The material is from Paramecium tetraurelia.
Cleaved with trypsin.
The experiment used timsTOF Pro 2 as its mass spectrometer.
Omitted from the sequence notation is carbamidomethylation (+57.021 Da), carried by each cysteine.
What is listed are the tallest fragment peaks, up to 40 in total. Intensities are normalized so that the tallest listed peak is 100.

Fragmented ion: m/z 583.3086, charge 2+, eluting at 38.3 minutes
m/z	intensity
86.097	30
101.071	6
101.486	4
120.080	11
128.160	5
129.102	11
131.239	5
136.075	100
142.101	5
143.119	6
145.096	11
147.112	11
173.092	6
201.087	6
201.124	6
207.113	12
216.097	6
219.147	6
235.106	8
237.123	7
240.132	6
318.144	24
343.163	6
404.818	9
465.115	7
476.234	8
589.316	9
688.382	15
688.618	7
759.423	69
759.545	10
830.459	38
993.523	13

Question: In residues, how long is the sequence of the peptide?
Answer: 11 residues.

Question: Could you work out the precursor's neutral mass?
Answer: The neutral mass is 1164.603 Da, from (m/z − 1.00728) × 2.

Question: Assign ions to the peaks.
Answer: [(147.112, "y1 +K"), (476.234, "y4 +EAE"), (589.316, "y5 +I"), (688.382, "y6 +V"), (759.423, "y7 +A"), (830.459, "y8 +A"), (993.523, "y9 +Y"), (173.092, "b2 +AT"), (129.102, "y1-H2O"), (318.144, "b3-H2O"), (145.096, "a2"), (201.087, "EA internal"), (207.113, "YA-CO internal"), (235.106, "YA internal"), (86.097, "immonium L/I"), (136.075, "immonium Y")]

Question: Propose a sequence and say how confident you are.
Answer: ATYAAVIEAEK
Match confidence: secure, 99%
Close rivals: none

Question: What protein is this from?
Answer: MSP domain-containing protein (GSPATT00002203001, A0DGA7), residues 2056 to 2066; it is shared, with other genes numbering 3.

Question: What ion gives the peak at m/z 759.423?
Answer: At m/z 759.423: y7, corresponding to the last 7 residues (AVIEAEK), charge 1+.

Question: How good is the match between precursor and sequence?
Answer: From the calculated m/z, 583.3086, an error of 0.0 ppm follows.